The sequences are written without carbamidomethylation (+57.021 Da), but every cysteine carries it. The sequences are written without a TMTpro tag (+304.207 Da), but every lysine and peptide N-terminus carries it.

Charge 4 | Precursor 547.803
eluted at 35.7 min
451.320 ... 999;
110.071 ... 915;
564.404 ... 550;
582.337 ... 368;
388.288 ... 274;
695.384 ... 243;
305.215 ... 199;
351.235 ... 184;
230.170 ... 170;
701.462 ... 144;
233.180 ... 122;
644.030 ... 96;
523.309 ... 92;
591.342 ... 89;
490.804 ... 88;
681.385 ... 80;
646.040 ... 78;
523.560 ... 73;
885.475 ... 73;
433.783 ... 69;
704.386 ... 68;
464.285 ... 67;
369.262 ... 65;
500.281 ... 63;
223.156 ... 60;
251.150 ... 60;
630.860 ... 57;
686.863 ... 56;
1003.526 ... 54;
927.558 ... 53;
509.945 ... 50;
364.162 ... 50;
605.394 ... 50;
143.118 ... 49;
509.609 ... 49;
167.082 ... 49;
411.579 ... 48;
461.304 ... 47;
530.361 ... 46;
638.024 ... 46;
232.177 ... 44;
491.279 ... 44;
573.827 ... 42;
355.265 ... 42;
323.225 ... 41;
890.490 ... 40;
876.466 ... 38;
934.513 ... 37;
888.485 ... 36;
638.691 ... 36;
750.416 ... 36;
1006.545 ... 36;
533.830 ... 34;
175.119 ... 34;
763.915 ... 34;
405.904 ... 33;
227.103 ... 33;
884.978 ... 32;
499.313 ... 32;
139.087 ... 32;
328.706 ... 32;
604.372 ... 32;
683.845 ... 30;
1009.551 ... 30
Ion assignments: y1 at 451.320 | y2 at 564.404 | y3 at 701.462 | y3(2+) at 351.235 | y5 at 927.558 | y5(2+) at 464.285 | b1(2+) at 369.262 | b2(2+) at 433.783 | b3(2+) at 490.804 | b5-98(2+) at 582.337 | b6-98(2+) at 630.860 | b7-98(2+) at 695.384 | b8-98(2+) at 763.915 | prec-98(4+) at 523.309 | internal-HL-28 at 223.156 | internal-PE at 227.103 | internal-HL at 251.150 | internal-PEH at 364.162 | H immonium at 110.071 | intact tag at 305.215 | prec-98(4+) 13C at 523.560
Sequence: KENNS[Phospho]PEHLK
Estimated probability: 99%
Lower-ranked matches: -
Elemental formula: C74[13C]21H158N19[15N]6O30P
Calculated monoisotopic mass: 2187.1871 Da
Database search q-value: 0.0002
Source protein: Breast cancer type 1 susceptibility protein (BRCA1, P38398)
Residues: 110-119
Taxon: Homo sapiens
Neutral mass: 2187.183 Da
Residues whose order the peaks leave open: N4-S5, P6-E7

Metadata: This sample is of Homo sapiens origin. Sample details: strain: HEC-50B; material: cells; time: 12 days culture; extract: phosphopeptides (Fe-NTA enrichment); mixed conditions: wild type and MAPK14 knockout, 2D monolayer and 3D spheroid; fraction: 4. The proteins had been digested by trypsin. Acquisition details: instrument Orbitrap Exploris 480, fragmentation HCD.